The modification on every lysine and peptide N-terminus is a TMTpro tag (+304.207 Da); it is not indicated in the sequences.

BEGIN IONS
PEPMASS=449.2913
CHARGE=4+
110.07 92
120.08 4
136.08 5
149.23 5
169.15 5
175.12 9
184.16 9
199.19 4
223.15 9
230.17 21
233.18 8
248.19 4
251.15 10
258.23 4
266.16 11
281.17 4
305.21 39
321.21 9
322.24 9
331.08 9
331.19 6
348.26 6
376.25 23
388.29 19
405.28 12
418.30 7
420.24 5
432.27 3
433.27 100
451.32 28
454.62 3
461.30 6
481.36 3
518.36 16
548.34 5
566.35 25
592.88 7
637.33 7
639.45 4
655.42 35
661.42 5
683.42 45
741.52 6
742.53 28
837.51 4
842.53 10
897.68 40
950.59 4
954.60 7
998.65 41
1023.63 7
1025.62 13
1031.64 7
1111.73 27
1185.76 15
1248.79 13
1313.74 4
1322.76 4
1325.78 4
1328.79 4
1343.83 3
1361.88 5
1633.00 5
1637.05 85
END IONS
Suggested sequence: QLHLKDK (very strong, 99%)
PTMs: only the fixed ones; Formula: C63[13C]21H143N15[15N]6O20; Error: +0.9 ppm; Share of listed intensity explained: 53%; Bond coverage: 6 of 6; Protein's organism: Mus musculus; Measured neutral mass: 1793.136 Da
Annotation: y1 (451.32) | y2 (566.35) | y3 (998.65) | y4 (1111.73) | y5 (1248.79) | y6 (1361.88) | b1 (433.27) | b3 (683.42) | b6 (1343.83) | y2-H2O (548.34) | a1 (405.28) | a2 (518.36) | a3 (655.42) | int. LH-CO (223.15) | int. LH (251.15) | int. LKD (661.42) | immonium H (110.07) | intact tag (305.21)

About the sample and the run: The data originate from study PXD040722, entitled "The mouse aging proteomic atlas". Sample organism: Mus musculus. Conditions of this sample: strain: C57BL/6J; genotype: wild type; mixed in run: ages 6, 15, 24 and 30 months. Digest: trypsin. Analysis was carried out on Orbitrap Fusion Lumos.